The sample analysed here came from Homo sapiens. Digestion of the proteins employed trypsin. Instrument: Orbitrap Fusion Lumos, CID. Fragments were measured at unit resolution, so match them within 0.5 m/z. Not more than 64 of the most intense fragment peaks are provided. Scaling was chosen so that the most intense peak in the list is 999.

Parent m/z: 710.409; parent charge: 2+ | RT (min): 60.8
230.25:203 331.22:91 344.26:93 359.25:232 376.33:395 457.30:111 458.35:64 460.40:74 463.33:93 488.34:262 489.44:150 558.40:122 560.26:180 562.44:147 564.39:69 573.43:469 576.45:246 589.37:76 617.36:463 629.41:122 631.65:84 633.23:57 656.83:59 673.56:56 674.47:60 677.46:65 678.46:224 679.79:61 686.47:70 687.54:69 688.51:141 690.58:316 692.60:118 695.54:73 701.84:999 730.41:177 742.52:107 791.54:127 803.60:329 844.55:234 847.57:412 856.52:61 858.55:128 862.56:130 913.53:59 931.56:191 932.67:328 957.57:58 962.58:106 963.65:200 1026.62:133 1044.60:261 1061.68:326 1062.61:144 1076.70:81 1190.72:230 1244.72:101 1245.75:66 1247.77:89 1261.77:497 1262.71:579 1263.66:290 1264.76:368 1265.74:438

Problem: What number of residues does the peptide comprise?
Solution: It has 8 residues.

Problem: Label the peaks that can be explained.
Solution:
y1 +K(tmt) 376.33
y2 +L 489.44
y3 +S 576.45
y4 +N 690.58
y5 +L 803.60
y6 +E 932.67
y7 +E 1061.68
b1 +(tmt)-E 359.25
b2 +E 488.34
b3 +E 617.36
b4 +L 730.41
b5 +N 844.55
b6 +S 931.56
b7 +L 1044.60
y3-H2O 558.40
y4-NH3 673.56
b6-H2O 913.53
b7-H2O 1026.62
a1 331.22
a2 460.40
a3 589.37
prec-H2O(2+) 701.84
y7 M+1 1062.61

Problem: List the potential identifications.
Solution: (tmt)-EEELNSLK(tmt)
ID confidence: 99%

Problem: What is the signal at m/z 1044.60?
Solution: The peak at m/z 1044.60 belongs to b7, i.e. the first 7 residues (EEELNSL), charge 1+.

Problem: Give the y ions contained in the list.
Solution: y1, y2, y3, y4, y5, y6 and y7.